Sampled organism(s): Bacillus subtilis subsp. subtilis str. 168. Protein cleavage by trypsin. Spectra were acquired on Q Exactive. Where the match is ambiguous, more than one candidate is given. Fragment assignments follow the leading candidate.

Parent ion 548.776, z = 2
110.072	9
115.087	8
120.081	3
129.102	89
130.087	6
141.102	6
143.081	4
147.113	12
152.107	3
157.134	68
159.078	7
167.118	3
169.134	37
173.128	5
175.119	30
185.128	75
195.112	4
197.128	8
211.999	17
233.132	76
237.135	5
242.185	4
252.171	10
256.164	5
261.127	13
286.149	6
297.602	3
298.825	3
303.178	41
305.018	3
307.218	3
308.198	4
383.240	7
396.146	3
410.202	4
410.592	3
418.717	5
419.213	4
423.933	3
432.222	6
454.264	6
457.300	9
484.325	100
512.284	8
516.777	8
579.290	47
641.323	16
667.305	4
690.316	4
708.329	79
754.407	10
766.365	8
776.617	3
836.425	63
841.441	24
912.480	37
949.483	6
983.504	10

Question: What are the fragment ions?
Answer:
175.119 → y1 +R
303.178 → y2 +Q
432.222 → y3 +E
579.290 → y4 +F
708.329 → y5 +E
836.425 → y6 +K
418.717 → y6++
261.127 → b2 +M[+15.9949]L
286.149 → y2-NH3
690.316 → y5-H2O
410.202 → y6-NH3++
197.128 → b2-CH4SO
454.264 → b4-CH4SO
233.132 → a2
516.777 → parent-CH4SO++
120.081 → imm. F

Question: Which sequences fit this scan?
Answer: M[+15.9949]LKEFEQR 0.99